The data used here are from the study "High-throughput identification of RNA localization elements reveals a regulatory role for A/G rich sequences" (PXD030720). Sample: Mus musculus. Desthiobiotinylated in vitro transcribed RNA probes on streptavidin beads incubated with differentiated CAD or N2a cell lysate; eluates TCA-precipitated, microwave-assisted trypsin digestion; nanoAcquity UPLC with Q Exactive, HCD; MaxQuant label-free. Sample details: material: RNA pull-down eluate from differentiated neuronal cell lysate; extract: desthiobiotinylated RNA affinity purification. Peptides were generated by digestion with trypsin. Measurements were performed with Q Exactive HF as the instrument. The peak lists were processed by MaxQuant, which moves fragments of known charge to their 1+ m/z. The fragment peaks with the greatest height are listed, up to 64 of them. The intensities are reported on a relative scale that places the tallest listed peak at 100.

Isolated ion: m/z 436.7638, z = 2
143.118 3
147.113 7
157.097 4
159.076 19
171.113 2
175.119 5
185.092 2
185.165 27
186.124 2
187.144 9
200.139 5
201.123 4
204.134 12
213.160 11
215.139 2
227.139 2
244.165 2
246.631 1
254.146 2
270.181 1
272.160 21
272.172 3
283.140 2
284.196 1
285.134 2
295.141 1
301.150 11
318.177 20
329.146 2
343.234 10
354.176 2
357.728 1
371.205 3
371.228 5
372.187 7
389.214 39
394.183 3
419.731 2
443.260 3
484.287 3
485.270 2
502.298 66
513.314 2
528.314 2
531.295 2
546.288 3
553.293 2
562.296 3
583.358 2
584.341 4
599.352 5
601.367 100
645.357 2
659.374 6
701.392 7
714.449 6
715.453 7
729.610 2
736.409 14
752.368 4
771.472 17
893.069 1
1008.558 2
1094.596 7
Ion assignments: 147.113 y_1 | 204.134 y_2 | 318.177 y_3 | 389.214 y_4 | 502.298 y_5 | 601.367 y_6 | 714.449 y_7 | 357.728 y_7^2 | 771.472 y_8 | 159.076 b_2 | 272.160 b_3 | 371.228 b_4 | 186.124 y_2-H2O | 301.150 y_3-NH3 | 371.205 y_4-H2O | 372.187 y_4-NH3 | 485.270 y_5-NH3 | 584.341 y_6-NH3 | 244.165 a_3 | 343.234 a_4 | 143.118 int. GI-CO | 171.113 int. GI | 185.165 int. IV-CO | 213.160 int. IV | 270.181 int. GIV | 284.196 int. VLA
Call: TGIVLANGK (0.99)
Molecular formula: C38H69N11O12
Calculated monoisotopic mass: 871.5127 Da
Mass error: +0.4 ppm
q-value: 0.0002
Protein: Microtubule-associated protein 1A (Map1a, Q9QYR6)
Species: Mus musculus
Measured neutral mass: 871.513 Da
Order not shown by the fragments: none